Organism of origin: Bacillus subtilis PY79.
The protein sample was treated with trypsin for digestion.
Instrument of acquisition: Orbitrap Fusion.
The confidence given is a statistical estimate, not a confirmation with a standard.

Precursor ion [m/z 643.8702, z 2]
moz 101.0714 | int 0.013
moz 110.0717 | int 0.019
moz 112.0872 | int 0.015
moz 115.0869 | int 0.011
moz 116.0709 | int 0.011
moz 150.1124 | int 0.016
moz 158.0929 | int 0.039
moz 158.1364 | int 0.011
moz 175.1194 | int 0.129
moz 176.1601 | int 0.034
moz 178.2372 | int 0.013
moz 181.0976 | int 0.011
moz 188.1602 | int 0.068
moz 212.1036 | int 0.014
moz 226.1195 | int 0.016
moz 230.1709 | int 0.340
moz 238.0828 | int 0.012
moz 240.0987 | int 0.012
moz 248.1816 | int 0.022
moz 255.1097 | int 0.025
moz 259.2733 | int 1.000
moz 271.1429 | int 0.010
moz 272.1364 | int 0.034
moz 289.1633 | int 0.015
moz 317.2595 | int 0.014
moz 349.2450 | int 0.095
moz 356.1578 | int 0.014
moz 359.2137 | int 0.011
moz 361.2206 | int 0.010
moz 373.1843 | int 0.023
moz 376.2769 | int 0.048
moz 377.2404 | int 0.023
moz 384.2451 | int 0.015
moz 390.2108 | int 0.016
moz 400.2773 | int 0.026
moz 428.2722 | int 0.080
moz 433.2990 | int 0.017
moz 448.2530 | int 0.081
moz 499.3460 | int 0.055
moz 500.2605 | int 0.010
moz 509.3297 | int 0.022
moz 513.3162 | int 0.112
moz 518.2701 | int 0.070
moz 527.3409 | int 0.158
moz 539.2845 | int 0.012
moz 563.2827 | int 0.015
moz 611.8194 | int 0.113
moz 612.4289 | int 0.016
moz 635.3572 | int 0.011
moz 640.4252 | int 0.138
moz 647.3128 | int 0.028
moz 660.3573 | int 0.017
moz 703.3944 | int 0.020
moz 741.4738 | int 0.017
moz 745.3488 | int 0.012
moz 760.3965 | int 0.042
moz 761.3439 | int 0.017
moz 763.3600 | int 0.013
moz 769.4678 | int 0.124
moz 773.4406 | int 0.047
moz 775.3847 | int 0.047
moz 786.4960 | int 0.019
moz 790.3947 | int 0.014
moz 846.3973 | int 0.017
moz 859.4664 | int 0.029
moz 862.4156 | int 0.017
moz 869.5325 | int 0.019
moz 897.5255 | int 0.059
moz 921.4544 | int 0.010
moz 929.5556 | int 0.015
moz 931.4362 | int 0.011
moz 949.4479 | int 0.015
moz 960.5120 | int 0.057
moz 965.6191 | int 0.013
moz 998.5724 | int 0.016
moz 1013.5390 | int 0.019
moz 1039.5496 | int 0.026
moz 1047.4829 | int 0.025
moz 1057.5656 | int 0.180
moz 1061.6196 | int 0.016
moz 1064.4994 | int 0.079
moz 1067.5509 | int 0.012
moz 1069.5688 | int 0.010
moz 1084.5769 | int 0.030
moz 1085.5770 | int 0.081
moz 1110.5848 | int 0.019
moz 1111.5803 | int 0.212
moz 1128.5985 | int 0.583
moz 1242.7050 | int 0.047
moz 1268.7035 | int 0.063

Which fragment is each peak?
101.0714 -> immonium Q, 112.0872 -> immonium R-NH3, 158.0929 -> y1-NH3, 175.1194 -> y1, 230.1709 -> tag ion, 272.1364 -> y2-NH3, 289.1633 -> y2, 373.1843 -> y3-NH3, 390.2108 -> y3, 400.2773 -> a2, 428.2722 -> b2, 499.3460 -> a3, 500.2605 -> y4-H2O, 509.3297 -> b3-H2O, 518.2701 -> y4, 527.3409 -> b3, 612.4289 -> a4, 635.3572 -> prec-NH3++, 640.4252 -> b4, 647.3128 -> y5, 741.4738 -> a5, 760.3965 -> y6, 769.4678 -> b5, 859.4664 -> y7, 869.5325 -> a6, 897.5255 -> b6, 960.5120 -> y8, 998.5724 -> b7

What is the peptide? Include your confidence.
(tmt)-PTVIEQTNR [99%]

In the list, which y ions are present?
y1, y2, y3, y4, y5, y6, y7 and y8.